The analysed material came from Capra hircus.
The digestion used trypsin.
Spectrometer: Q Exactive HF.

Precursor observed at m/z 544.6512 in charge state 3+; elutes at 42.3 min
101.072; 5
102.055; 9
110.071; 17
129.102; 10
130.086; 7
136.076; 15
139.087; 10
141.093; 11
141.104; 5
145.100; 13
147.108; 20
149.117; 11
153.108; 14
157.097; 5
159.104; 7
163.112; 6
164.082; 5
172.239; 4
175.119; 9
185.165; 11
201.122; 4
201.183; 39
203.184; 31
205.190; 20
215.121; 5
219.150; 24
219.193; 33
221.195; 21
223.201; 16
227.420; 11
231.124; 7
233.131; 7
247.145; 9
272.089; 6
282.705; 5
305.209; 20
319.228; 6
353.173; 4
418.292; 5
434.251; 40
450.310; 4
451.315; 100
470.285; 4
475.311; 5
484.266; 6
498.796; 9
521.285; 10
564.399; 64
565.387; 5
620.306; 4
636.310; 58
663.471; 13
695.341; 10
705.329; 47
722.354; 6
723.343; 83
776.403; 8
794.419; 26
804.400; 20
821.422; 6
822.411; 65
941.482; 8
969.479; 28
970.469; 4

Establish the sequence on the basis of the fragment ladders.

Precursor m/z = 544.6512, charge = 3+, neutral mass = 1630.932 Da.

Stepping through the y ions from the C-terminus, beginning from water plus a proton (19.018):
y1 451.315: +432.297 = K(+304.21)
y2 564.399: +113.084 = L/I
y3 663.471: +99.072 = V
Interval from the last y ion to the full peptide (MH+): 968.47 = an unread stretch

b series, N-terminal residue first, counted from a proton (1.007):
b1 434.251: +433.244 = E with the terminal +304.21
b2 521.285: +87.034 = S
b3 636.310: +115.025 = D
b4 723.343: +87.033 = S
b5 822.411: +99.068 = V
b6 969.479: +147.068 = F
How far from the last b ion to MH+ minus water? 644.45 = an unread stretch

The matched peptide reads [+304.2054]-ESDSVFVLK[+304.2054] and has a calculated mass of 1630.939 Da. Note that the steps do not separate L from I.

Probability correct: 0.99
Peak labels: 102.055 [imm(E)], 219.150 [int. VF-CO], 247.145 [int. VF], 282.705 [y2(2+)], 305.209 [cleaved tag], 434.251 [b1], 451.315 [y1], 521.285 [b2], 564.399 [y2], 636.310 [b3], 663.471 [y3], 705.329 [b4-H2O], 723.343 [b4], 794.419 [a5], 804.400 [b5-H2O], 822.411 [b5], 941.482 [a6], 969.479 [b6]